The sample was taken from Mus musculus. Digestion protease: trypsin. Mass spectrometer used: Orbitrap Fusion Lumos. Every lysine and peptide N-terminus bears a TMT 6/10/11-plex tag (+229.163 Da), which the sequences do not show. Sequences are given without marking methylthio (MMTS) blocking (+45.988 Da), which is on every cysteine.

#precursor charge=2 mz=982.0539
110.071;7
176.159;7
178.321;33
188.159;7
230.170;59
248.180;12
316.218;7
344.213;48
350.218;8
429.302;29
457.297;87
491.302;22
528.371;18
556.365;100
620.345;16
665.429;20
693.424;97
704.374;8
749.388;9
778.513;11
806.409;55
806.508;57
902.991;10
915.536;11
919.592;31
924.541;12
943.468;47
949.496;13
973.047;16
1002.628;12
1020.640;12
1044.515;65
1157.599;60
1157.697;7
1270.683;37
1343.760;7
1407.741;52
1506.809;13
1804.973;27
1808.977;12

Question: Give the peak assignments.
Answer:
* 110.071 = H immonium
* 230.170 = intact tag
* 316.218 = a1
* 344.213 = b1
* 350.218 = internal LVH
* 429.302 = a2
* 457.297 = b2
* 491.302 = y2
* 528.371 = a3
* 556.365 = b3
* 620.345 = y3
* 665.429 = a4
* 693.424 = b4
* 704.374 = y10 2+
* 749.388 = y4
* 778.513 = a5
* 806.409 = y5
* 806.508 = b5
* 915.536 = b12 2+
* 919.592 = b6
* 943.468 = y6
* 973.047 = parent-H2O 2+
* 1002.628 = b7-H2O
* 1020.640 = b7
* 1044.515 = y7
* 1157.599 = y8
* 1157.697 = b8
* 1270.683 = y9
* 1343.760 = b10
* 1407.741 = y10
* 1506.809 = y11

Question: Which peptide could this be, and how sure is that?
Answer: {"NLVHIITHGEEKD": "99%"}